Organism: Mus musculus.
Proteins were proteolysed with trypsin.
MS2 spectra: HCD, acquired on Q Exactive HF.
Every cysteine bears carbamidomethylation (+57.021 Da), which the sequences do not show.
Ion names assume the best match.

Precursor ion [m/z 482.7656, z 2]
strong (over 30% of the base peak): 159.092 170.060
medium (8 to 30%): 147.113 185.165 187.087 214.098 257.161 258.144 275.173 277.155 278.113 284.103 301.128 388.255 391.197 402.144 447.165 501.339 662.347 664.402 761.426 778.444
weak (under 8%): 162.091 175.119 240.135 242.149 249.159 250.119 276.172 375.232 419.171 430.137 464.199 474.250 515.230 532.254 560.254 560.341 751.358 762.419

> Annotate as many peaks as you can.
159.092: immonium W; 275.173: y2; 778.444: y6; 284.103: b2-NH3; 258.144: y2-NH3; 388.255: y3; 664.402: y5; 147.113: y1; 391.197: int. NYL; 257.161: y2-H2O; 501.339: y4; 278.113: int. NY; 301.128: b2; 761.426: y6-NH3; 277.155: int. YL; 447.165: b3-NH3; 242.149: int. LQ; 249.159: int. YL-CO; 474.250: precursor-NH3++; 560.254: b4-NH3; 250.119: int. NY-CO

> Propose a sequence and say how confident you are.
WNYLLQK
Estimated probability: 0.99

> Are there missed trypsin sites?
The peptide contains none.

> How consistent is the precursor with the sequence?
The calculated value is m/z 482.7662, and the resulting error is -1.2 ppm.

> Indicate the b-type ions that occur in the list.
b2.

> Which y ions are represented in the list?
y1, y2, y3, y4, y5 and y6.